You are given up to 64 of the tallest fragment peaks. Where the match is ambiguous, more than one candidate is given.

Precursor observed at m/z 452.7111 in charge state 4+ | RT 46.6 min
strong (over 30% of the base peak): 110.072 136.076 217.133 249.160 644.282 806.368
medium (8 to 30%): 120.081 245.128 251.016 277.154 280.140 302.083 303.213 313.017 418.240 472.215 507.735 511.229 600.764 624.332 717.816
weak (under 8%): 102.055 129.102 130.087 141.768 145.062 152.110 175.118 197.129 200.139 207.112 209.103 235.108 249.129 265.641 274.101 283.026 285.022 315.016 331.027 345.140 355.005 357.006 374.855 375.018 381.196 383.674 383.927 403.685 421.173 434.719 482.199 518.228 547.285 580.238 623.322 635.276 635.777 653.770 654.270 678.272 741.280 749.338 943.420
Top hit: IYPFSGEAHGSDEDRK
Assignment confidence: 99%
Not ruled out: none close
Mods: none
Molecular formula: C78H114N22O28
Bond coverage: 11 of 15
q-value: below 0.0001
Precursor neutral mass: 1806.815 Da
Residues the ladder does not order: I1-Y2, G6-E7, S11-D12, R15-K16
Annotated peaks: 303.213: y_2; 152.110: y_2²⁺; 418.240: y_3; 547.285: y_4; 749.338: y_6; 806.368: y_7; 403.685: y_7²⁺; 943.420: y_8; 472.215: y_8²⁺; 507.735: y_9²⁺; 600.764: y_11²⁺; 644.282: y_12²⁺; 717.816: y_13²⁺; 511.229: y_14³⁺; 383.674: y_14⁴⁺; 277.154: b_2; 129.102: y_1-H2O; 130.087: y_1-NH3; 635.276: y_12-H2O²⁺; 249.160: a_2; 145.062: internal SG; 207.112: internal FS-CO; 209.103: internal AH; 217.133: internal PF-CO; 235.108: internal FS; 245.128: internal PF; 274.101: internal SGE; 345.140: internal SGEA; 421.173: internal FSGE; 102.055: immonium E; 110.072: immonium H; 120.081: immonium F; 136.076: immonium Y; 383.927: y_14⁴⁺ isotope; 635.777: y_12-H2O²⁺ isotope

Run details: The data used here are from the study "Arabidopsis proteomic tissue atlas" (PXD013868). Species sampled: Arabidopsis thaliana. Experimental condition: strain: Columbia-0; genotype: wild type. Protease used: trypsin. The instrument was Q Exactive HF, and the fragmentation method was HCD.